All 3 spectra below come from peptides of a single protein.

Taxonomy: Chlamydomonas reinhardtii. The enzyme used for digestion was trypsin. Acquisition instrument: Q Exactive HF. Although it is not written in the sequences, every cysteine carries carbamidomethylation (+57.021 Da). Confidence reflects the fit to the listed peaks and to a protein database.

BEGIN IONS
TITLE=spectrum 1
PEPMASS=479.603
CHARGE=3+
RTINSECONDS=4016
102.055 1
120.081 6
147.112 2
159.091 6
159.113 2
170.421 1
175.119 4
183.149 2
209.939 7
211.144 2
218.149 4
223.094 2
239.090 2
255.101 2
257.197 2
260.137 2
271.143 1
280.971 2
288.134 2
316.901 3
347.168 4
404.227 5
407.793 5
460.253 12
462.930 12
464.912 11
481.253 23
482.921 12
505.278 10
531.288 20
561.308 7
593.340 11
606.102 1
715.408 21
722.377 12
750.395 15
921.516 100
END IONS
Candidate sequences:
* KFLGFEPITWAK (firm)
Peak assignments: 102.055 [immonium E] | 120.081 [immonium F] | 147.112 [y1] | 159.091 [immonium W] | 218.149 [y2] | 404.227 [y3] | 505.278 [y4] | 593.340 [b5] | 715.408 [y6] | 722.377 [b6]

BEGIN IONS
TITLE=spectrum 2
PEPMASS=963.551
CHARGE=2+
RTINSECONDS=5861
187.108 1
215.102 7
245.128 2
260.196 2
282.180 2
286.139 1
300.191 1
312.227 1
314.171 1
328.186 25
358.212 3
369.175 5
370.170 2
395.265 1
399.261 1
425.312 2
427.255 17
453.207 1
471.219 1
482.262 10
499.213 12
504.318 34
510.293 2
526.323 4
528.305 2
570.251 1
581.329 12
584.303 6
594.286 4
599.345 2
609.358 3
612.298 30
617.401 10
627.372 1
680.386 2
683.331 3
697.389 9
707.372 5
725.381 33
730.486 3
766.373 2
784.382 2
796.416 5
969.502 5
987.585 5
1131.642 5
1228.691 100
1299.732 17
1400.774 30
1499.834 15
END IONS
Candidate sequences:
* DVLVVTAPGSGAEIIPFLK (firm)
Peak assignments: 187.108 [a2] | 215.102 [b2] | 245.128 [internal PF] | 260.196 [y2] | 300.191 [a3] | 312.227 [internal VLV] | 314.171 [internal AEI] | 328.186 [b3] | 358.212 [internal IPF] | 370.170 [internal PGSGA] | 399.261 [a4] | 427.255 [b4] | 499.213 [internal PGSGAE] | 504.318 [y4] | 526.323 [b5] | 609.358 [b6-18] | 617.401 [y5] | 627.372 [b6] | 730.486 [y6] | 987.585 [y9] | 1131.642 [y11] | 1228.691 [y12] | 1299.732 [y13] | 1400.774 [y14] | 1499.834 [y15]

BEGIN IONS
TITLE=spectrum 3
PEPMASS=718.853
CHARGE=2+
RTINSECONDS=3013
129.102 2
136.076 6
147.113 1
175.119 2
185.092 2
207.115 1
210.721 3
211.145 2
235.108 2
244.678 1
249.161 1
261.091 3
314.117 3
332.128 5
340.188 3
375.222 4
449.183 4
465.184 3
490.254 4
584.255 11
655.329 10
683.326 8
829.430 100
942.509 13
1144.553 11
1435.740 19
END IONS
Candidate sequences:
* EMAYIPLEDEVK (firm)
Peak assignments: 129.102 [y1-18] | 136.076 [immonium Y] | 147.113 [y1] | 207.115 [internal AY-28] | 211.145 [internal IP] | 235.108 [internal AY] | 261.091 [b2] | 314.117 [b3-18] | 332.128 [b3] | 340.188 [internal PLE] | 375.222 [y3] | 490.254 [y4] | 584.255 [internal PLEDE] | 683.326 [internal PLEDEV] | 829.430 [y7] | 942.509 [y8]

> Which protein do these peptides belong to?
ADP,ATP carrier protein (CHLRE_08g358526v5, A8JID6).

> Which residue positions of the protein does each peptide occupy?
KFLGFEPITWAK (79-90), DVLVVTAPGSGAEIIPFLK (113-131), EMAYIPLEDEVK (480-491).

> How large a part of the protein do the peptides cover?
43/577 residues (7%).